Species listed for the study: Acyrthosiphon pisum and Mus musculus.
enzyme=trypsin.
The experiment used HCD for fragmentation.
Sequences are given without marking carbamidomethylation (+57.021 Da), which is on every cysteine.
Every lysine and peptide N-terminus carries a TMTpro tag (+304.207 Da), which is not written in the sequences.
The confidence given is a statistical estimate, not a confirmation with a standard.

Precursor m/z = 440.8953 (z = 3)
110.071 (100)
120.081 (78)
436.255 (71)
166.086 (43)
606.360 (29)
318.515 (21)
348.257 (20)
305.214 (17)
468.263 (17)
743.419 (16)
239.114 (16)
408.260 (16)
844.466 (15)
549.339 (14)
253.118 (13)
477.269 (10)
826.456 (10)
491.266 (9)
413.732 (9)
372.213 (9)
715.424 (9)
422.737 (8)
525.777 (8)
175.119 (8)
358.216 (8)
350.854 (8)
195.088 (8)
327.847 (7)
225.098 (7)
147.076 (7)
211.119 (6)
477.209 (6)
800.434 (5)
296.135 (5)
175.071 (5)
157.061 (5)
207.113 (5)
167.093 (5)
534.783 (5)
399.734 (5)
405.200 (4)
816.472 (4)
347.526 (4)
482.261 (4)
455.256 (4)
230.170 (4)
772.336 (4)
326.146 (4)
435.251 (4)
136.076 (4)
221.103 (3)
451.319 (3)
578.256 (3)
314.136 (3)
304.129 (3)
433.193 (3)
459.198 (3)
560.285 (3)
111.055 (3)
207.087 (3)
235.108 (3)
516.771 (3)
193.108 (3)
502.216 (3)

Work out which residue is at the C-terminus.
Phenylalanine (F).

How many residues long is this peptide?
9 residues.

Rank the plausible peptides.
MIGHTHSSF (confidence 99%)

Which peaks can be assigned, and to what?
110.071 -> H immonium; 120.081 -> F immonium; 147.076 -> int(SS-CO); 157.061 -> int(SS-H2O); 166.086 -> y1; 167.093 -> int(GH-CO); 175.071 -> int(SS); 195.088 -> int(GH); 207.087 -> int(HS-H2O); 211.119 -> int(HT-CO); 221.103 -> int(HT-H2O); 225.098 -> int(HS); 235.108 -> y2-H2O; 239.114 -> int(HT); 253.118 -> y2; 296.135 -> int(GHT); 305.214 -> whole tag; 326.146 -> int(THS); 372.213 -> b4^2; 408.260 -> a1; 413.732 -> b5-H2O^2; 422.737 -> b5^2; 433.193 -> int(GHTH); 436.255 -> b1; 459.198 -> y4-H2O; 477.209 -> y4; 482.261 -> b6-H2O^2; 491.266 -> b6^2; 525.777 -> b7-H2O^2; 534.783 -> b7^2; 549.339 -> b2; 578.256 -> y5; 606.360 -> b3; 715.424 -> a4; 743.419 -> b4; 772.336 -> y7; 816.472 -> a5; 826.456 -> b5-H2O; 844.466 -> b5

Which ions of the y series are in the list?
y1, y2, y4, y5 and y7.

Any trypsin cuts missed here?
No missed sites.

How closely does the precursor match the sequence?
The computed m/z is 440.8945; the error is therefore +1.8 ppm.

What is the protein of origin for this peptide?
Acyl-coenzyme A synthetase ACSM3, mitochondrial (Acsm3, Q3UNX5, Mus musculus), residues 238 to 246.